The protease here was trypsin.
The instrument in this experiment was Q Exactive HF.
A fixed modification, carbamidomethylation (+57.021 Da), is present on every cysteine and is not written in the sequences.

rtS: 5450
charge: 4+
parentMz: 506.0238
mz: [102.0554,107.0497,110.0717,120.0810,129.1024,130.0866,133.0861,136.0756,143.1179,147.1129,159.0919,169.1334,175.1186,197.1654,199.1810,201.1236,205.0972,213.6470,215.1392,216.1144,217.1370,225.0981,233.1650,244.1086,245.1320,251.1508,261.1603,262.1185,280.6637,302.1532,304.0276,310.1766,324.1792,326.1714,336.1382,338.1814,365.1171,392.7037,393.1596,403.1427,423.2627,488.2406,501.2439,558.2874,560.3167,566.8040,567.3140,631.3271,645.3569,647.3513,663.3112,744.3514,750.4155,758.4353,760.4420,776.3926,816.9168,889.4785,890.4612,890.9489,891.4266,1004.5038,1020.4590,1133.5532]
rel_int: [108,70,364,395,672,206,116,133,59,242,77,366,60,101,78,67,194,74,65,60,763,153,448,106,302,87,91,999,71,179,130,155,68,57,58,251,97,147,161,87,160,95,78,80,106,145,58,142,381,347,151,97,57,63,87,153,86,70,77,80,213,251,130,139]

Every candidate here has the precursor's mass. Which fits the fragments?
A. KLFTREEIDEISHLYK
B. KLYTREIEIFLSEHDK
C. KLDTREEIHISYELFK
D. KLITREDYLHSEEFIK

Option: A; peptide: KLFTREEIDEISHLYK. Matching b and y ions: 13 for A, 3 for B, 2 for C and 2 for D.

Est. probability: 0.99
Fragment ions: 129.1024 y1-H2O, 120.0810 immonium F, 110.0717 immonium H, 647.3513 y5, 338.1814 ISH internal, 1004.5038 y8, 147.1129 y1, 130.0866 y1-NH3, 423.2627 y3, 310.1766 y2, 566.8040 b9(2+), 631.3271 b10(2+), 136.0756 immonium Y, 102.0554 immonium E, 560.3167 y4, 760.4420 y6, 816.9168 y13(2+), 558.2874 b9-NH3(2+), 501.2439 SHLY internal, 280.6637 y4(2+), 889.4785 y7, 324.1792 y5(2+)